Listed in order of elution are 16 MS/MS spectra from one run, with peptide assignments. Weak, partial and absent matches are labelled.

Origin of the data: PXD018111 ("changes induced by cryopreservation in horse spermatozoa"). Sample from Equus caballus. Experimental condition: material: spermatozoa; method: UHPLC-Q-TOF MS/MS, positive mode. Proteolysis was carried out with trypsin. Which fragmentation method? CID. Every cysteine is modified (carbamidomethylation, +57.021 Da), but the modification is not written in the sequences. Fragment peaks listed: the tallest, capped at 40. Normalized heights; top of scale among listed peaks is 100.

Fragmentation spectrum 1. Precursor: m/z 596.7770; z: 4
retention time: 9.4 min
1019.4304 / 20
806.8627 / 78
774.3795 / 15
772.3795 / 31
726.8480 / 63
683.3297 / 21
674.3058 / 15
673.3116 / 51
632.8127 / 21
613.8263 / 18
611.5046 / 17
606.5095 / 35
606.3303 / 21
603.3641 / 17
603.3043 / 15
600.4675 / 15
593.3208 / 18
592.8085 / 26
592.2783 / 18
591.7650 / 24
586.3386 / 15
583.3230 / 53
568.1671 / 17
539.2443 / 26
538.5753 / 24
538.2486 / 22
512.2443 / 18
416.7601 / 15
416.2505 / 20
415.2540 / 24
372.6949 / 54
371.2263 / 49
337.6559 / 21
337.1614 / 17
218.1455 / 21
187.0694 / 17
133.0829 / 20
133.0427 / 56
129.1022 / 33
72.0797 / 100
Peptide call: CLRGEGVCSTQNSQQCMLKK, 0.90
Annotation:
72.0797  imm(V)
806.8627  y13++
726.8480  y12++
133.0427  a1
673.3116  b6
129.1022  y1-H2O
772.3795  b7
538.2486  y13+++
683.3297  y11++
632.8127  y10++
1019.4304  b9
592.2783  prec-H2O++++
337.1614  b6++

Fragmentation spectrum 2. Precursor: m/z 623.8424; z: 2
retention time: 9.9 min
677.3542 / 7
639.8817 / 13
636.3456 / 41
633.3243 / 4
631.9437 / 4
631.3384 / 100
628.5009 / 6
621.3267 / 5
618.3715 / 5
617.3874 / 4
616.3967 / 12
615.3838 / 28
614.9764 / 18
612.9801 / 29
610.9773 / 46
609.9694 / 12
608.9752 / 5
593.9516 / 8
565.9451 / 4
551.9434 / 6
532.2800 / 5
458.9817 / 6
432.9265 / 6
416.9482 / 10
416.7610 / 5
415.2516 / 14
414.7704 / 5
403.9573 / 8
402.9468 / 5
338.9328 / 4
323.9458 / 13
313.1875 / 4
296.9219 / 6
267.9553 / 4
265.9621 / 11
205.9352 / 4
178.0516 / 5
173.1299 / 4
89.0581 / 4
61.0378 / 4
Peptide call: LAQASVTSGVASR, 0.60
Annotation:
677.3542  y7
313.1875  b3

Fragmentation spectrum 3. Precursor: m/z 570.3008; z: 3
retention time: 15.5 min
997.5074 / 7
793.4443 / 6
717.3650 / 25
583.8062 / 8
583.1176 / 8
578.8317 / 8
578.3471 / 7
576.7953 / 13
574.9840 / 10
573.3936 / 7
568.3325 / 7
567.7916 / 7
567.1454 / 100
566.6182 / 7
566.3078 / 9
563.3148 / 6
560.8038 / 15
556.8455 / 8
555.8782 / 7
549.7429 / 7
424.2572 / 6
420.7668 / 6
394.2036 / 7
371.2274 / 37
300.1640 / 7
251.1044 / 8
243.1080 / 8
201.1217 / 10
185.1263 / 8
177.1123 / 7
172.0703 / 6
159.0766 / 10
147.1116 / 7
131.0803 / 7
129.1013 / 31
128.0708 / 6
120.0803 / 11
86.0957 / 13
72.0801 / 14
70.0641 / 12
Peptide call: FKGKNPDEALADIYK, 0.90
Annotation:
129.1013  y1-H2O
717.3650  y13++
86.0957  imm(L/I)
70.0641  imm(P)
120.0803  imm(F)
147.1116  y1
567.7916  y10++
394.2036  b7++
793.4443  y7

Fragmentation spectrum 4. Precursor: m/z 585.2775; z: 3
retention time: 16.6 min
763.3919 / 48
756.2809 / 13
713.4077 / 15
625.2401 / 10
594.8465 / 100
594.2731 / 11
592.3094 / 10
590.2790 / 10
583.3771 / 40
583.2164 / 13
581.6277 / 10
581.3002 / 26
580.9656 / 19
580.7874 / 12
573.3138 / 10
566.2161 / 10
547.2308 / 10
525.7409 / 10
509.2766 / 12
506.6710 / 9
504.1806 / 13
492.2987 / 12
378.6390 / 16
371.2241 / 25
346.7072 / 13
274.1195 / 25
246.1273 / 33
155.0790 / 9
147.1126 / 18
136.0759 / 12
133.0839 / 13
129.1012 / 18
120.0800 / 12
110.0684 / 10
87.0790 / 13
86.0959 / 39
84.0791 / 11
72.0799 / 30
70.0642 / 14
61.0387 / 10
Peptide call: THECPMVADPCVLPK, 0.90
Annotation:
86.0959  imm(L/I)
72.0799  imm(V)
147.1126  y1
129.1012  y1-H2O
378.6390  b6++
713.4077  y6
70.0642  imm(P)
756.2809  b6
625.2401  b5

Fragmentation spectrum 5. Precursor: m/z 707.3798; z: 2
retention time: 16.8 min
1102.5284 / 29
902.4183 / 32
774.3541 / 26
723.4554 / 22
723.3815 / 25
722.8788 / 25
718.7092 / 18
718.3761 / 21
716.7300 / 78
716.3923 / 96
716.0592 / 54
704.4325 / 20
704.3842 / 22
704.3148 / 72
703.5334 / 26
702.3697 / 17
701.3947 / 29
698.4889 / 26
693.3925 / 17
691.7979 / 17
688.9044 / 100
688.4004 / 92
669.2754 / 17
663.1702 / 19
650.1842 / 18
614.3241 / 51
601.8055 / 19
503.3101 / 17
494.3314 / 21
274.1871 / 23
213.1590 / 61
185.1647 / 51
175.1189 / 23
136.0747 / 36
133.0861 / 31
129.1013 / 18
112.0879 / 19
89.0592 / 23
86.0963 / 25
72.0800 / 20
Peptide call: VIVSLQCPQDVR, 0.99
Annotation:
213.1590  b2
185.1647  a2
614.3241  y5
902.4183  y7
1102.5284  y9
774.3541  y6
86.0963  imm(L/I)
274.1871  y2
175.1189  y1
494.3314  b5-H2O
72.0800  imm(V)
112.0879  imm(R-NH3)

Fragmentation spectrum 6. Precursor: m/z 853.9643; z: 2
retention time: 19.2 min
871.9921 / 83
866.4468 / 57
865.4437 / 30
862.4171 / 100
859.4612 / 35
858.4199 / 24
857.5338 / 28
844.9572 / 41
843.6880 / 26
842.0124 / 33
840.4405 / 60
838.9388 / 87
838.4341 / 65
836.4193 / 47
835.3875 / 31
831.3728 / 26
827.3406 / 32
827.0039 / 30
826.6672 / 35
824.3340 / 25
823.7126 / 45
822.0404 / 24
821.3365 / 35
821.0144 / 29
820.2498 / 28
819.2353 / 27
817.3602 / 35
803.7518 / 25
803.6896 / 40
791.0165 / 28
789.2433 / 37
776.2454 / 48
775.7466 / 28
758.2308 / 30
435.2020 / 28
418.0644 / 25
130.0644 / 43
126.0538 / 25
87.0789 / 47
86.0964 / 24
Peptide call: LVVDKQEITVFQCK, 0.60
Annotation:
844.9572  prec-H2O++
435.2020  y3
86.0964  imm(L/I)

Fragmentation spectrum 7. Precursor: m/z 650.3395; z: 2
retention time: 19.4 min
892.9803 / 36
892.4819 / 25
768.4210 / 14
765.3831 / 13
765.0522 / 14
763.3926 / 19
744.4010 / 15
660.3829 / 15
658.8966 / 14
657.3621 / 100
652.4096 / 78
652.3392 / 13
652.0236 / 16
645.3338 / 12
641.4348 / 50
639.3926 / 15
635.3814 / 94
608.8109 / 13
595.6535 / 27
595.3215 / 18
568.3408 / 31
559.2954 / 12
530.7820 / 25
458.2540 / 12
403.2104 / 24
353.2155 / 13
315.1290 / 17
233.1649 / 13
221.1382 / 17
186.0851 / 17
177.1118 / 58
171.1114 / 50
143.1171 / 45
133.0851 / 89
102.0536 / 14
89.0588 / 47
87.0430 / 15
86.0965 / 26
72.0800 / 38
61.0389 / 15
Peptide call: GQELQVLEMPR, 0.90
Annotation:
72.0800  imm(V)
86.0965  imm(L/I)
403.2104  y3
315.1290  b3
186.0851  b2
744.4010  y6
102.0536  imm(E)
768.4210  b7
645.3338  y5

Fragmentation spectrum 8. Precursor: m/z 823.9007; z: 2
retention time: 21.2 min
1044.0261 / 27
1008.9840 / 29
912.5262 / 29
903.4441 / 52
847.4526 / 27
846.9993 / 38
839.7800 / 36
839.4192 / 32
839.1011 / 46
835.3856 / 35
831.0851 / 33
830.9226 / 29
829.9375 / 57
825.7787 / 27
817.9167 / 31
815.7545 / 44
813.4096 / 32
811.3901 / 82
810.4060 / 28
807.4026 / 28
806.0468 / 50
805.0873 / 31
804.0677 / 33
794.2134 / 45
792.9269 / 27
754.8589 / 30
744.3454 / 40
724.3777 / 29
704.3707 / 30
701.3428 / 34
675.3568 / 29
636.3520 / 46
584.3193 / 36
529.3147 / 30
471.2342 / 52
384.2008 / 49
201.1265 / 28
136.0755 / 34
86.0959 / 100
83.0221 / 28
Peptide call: VFHSLCPMSWVQR, 0.90
Annotation:
86.0959  imm(L/I)
471.2342  b4
903.4441  y7
384.2008  b3
744.3454  b6
584.3193  b5
675.3568  y5

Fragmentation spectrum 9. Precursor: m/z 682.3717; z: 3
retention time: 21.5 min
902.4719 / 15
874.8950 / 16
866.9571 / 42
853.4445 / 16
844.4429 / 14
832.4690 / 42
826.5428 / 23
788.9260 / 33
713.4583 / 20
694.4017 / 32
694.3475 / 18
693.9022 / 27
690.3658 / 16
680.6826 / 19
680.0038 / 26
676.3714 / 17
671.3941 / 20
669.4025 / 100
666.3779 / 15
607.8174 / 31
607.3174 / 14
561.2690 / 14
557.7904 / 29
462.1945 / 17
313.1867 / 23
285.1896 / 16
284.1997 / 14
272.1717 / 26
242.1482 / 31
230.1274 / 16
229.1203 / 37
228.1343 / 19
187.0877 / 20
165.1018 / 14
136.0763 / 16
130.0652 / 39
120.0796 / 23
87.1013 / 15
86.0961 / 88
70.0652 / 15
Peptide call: AGLAGSREPQFVYPNIIGR, 0.90
Annotation:
669.4025  y6
86.0961  imm(L/I)
832.4690  y7
866.9571  y15++
242.1482  b3
557.7904  b11++
120.0796  imm(F)
313.1867  b4
228.1343  int NI
676.3714  prec-H2O+++
136.0763  imm(Y)
285.1896  a4
70.0652  imm(P)
902.4719  y16++
607.3174  b12++

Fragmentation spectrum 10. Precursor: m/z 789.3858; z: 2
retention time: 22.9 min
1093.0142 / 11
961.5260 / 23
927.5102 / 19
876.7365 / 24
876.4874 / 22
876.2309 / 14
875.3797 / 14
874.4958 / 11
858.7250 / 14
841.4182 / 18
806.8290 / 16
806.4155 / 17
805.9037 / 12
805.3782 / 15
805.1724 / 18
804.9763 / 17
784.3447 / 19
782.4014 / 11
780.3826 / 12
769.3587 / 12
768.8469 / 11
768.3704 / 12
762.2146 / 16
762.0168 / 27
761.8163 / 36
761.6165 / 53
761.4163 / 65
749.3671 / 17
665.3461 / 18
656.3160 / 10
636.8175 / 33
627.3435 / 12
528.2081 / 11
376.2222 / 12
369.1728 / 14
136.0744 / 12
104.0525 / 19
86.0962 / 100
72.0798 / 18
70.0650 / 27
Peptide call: GFTPEELMVQVDGR, 0.60
Annotation:
86.0962  imm(L/I)
636.8175  y11++
70.0650  imm(P)
104.0525  imm(M)
72.0798  imm(V)
780.3826  prec-H2O++

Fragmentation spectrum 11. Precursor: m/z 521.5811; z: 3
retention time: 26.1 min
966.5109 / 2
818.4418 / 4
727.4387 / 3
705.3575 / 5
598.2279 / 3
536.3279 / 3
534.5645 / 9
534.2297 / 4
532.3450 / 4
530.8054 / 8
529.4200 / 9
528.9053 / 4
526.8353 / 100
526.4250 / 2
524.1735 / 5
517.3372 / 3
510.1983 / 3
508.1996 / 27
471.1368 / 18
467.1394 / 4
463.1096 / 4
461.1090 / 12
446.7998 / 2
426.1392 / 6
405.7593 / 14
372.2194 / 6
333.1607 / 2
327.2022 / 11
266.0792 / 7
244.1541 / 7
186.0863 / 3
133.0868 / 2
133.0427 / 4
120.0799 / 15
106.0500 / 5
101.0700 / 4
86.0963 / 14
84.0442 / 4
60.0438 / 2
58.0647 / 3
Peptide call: SGGKLDFLFFGQCS, 0.90
Annotation:
120.0799  imm(F)
86.0963  imm(L/I)
266.0792  y2
106.0500  y1
705.3575  b7
84.0442  imm(Q-NH3)
818.4418  b8
133.0427  imm(C(cam))
101.0700  imm(Q)
598.2279  y5
60.0438  a1

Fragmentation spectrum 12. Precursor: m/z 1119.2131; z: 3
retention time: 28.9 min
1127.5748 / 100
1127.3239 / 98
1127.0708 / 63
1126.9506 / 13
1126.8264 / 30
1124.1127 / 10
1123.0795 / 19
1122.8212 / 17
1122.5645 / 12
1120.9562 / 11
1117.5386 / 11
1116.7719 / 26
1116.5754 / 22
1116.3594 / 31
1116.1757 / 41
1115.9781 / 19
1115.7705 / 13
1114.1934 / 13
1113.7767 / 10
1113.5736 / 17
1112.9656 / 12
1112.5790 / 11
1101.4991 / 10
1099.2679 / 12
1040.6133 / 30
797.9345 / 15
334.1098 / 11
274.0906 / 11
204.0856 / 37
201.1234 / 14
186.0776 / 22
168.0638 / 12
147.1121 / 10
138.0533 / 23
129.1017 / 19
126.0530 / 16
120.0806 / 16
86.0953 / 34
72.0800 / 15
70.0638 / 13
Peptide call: TKPGCSMLEIWDVEDPSNAANPPLCSILLK, 0.60
Annotation:
86.0953  imm(L/I)
1040.6133  y9
129.1017  y1-H2O
72.0800  imm(V)
797.9345  y15++
70.0638  imm(P)
1117.5386  b10
147.1121  y1
1101.4991  b20++

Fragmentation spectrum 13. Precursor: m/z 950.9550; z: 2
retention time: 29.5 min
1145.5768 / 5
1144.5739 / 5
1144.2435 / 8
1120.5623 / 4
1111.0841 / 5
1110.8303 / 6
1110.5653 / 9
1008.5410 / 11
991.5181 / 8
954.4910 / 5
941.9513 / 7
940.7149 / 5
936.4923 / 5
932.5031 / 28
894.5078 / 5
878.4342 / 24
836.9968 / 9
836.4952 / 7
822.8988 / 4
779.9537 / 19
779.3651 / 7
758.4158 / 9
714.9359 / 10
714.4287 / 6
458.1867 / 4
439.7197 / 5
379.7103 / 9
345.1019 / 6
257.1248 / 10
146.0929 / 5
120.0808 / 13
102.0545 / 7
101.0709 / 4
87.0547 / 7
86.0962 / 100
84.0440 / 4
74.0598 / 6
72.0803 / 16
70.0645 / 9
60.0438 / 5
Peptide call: QQPSDLVDFAVDYFTR, 0.60
Annotation:
86.0962  imm(L/I)
72.0803  imm(V)
120.0808  imm(F)
257.1248  b2
70.0645  imm(P)
941.9513  prec-H2O++
74.0598  imm(T)
60.0438  imm(S)
84.0440  imm(Q-NH3)
822.8988  y14++
101.0709  a1

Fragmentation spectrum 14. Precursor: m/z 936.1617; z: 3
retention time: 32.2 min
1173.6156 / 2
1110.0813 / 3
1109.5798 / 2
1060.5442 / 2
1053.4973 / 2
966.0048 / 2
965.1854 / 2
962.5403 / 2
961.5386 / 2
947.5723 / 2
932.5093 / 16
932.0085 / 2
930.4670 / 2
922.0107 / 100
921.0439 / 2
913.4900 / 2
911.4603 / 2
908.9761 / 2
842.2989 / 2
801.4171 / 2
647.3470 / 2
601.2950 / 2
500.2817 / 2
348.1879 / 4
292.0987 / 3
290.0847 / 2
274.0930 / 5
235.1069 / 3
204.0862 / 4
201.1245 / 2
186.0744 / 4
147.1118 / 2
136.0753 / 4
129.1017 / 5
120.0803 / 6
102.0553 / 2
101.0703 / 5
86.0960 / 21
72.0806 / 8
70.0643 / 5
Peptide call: AYLLQTSVNCNLSLYEHLVNLLTK, 0.90
Annotation:
86.0960  imm(L/I)
72.0806  imm(V)
129.1017  y1-H2O
101.0703  imm(Q)
136.0753  imm(Y)
348.1879  b3
235.1069  b2
1110.0813  b19++
908.9761  y15++
966.0048  y16++
1060.5442  b18++
1109.5798  y19++
147.1118  y1
1173.6156  y20++
102.0553  imm(E)

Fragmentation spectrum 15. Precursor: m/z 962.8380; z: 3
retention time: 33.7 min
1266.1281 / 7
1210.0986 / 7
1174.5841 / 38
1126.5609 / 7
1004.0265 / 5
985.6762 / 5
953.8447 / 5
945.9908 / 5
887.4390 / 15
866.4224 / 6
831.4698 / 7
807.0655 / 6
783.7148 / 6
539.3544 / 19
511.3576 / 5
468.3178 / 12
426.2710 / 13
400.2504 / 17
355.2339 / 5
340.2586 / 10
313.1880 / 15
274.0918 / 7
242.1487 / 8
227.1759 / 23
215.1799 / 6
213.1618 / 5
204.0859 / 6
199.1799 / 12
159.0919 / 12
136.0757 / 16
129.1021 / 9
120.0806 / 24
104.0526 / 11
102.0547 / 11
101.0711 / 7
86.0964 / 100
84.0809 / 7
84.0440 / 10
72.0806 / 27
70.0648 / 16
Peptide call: LLIQAPPGEFLNAFDDLCLLVRDEK, 0.60
Annotation:
86.0964  imm(L/I)
1174.5841  y20++
72.0806  imm(V)
120.0806  imm(F)
227.1759  b2
539.3544  b5
70.0648  imm(P)
313.1880  int IQA
426.2710  int LIQA
468.3178  b4
199.1799  a2
102.0547  imm(E)
340.2586  b3
84.0440  imm(E-H2O)
129.1021  y1-H2O
242.1487  int IQ
1210.0986  y21++
101.0711  imm(Q)
84.0809  imm(K-NH3)
355.2339  int LIQ
213.1618  int LV
511.3576  a5

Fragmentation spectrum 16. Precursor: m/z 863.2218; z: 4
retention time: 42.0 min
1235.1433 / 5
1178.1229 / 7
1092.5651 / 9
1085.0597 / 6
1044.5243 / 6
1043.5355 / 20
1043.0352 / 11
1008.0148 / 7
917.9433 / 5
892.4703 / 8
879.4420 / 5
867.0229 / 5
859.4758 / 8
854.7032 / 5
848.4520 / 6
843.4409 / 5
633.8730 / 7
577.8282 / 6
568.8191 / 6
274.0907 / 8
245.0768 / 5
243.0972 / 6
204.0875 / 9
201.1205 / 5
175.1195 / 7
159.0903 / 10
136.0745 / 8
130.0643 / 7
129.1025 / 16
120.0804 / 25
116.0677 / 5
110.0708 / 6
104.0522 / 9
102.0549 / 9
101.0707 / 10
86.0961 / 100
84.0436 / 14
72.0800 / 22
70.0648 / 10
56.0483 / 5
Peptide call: QLSVKEALLNGLVATEVWMWFYVGEIIGKR, 0.60
Annotation:
86.0961  imm(L/I)
120.0804  imm(F)
72.0800  imm(V)
1043.5355  y17++ M+1
84.0436  imm(E-H2O)
1043.0352  y17++
159.0903  imm(W)
101.0707  a1
102.0549  imm(E)
104.0522  imm(M)
1092.5651  y18++
892.4703  y14++
136.0745  imm(Y)
175.1195  y1
633.8730  b12++
568.8191  b11-NH3++